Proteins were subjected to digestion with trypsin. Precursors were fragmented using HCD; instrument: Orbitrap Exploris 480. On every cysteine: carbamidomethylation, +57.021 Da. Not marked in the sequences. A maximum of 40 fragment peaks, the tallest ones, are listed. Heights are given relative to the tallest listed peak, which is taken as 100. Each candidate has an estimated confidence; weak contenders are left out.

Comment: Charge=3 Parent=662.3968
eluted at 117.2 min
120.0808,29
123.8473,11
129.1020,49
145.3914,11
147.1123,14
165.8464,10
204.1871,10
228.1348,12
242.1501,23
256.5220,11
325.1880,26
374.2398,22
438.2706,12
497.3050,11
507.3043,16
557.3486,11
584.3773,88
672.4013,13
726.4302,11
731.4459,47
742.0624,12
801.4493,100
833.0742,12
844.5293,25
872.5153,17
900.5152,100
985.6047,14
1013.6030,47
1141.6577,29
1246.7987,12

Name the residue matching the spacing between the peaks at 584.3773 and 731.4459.
The difference is 147.0686, which corresponds to phenylalanine (F), residue mass 147.0684.

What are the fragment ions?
{"imm(F)": 120.0808, "y(1)-H2O": 129.1020, "y(1)": 147.1123, "internal IN": 228.1348, "internal LQ": 242.1501, "internal PIN": 325.1880, "y(3)": 374.2398, "internal PINI": 438.2706, "b(9)++": 507.3043, "y(5)": 584.3773, "b(6)": 672.4013, "y(6)": 731.4459, "b(7)": 801.4493, "y(7)": 844.5293, "a(8)": 872.5153, "b(8)": 900.5152, "a(9)": 985.6047, "b(9)": 1013.6030, "b(10)": 1141.6577}

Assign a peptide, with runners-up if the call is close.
{"ISRTTLEVLQLFPINIK": "very strong"}

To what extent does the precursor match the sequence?
Theory gives m/z 662.3980; the error is then -1.8 ppm.